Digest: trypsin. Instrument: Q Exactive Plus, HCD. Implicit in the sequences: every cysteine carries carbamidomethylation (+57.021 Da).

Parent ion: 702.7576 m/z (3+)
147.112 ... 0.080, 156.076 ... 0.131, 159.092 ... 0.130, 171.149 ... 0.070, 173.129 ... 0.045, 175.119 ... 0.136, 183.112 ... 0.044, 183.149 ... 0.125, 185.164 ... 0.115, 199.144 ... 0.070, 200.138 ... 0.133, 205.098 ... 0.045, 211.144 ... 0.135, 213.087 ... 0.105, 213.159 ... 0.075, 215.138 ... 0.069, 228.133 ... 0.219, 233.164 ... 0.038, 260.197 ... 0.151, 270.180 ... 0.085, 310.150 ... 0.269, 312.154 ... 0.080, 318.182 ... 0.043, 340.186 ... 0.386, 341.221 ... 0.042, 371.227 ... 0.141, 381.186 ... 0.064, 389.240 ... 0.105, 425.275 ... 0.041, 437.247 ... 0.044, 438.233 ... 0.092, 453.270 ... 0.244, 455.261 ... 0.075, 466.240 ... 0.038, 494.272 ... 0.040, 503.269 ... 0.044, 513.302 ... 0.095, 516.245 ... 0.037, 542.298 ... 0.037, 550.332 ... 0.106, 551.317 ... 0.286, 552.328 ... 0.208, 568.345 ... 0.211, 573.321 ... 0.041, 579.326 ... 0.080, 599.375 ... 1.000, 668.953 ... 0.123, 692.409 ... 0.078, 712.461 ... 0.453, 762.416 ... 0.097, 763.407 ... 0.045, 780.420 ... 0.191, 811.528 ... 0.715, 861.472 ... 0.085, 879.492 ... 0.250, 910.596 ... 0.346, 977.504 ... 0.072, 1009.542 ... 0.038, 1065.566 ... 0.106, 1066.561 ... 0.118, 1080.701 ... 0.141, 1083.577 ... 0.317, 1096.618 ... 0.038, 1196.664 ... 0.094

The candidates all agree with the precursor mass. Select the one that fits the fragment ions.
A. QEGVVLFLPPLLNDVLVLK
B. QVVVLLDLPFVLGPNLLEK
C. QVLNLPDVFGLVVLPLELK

It is C, QVLNLPDVFGLVVLPLELK. Matched b and y ions by option: 2 for A, 3 for B and 16 for C.

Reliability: 99%
Peak annotations: 147.112 = y1, 171.149 = int(VV-CO), 183.149 = int(LP-CO), 185.164 = int(VL-CO), 199.144 = int(VV), 200.138 = a2, 205.098 = int(FG), 211.144 = int(LP), 213.087 = int(PD), 213.159 = int(VL), 228.133 = b2, 260.197 = y2, 270.180 = int(GLV), 312.154 = int(PDV), 318.182 = int(FGL), 340.186 = int(PLE), 341.221 = b3, 371.227 = y3-H2O, 389.240 = y3, 437.247 = b4-H2O, 438.233 = b4-NH3, 453.270 = int(LPLE), 455.261 = b4, 516.245 = int(PDVFG), 550.332 = b5-H2O, 551.317 = b5-NH3, 568.345 = b5, 599.375 = y5, 712.461 = y6, 762.416 = b7-H2O, 780.420 = b7, 811.528 = y7, 879.492 = b8, 910.596 = y8, 1009.542 = b9-NH3, 1065.566 = b10-H2O, 1066.561 = b10-NH3, 1080.701 = y10, 1083.577 = b10, 1196.664 = b11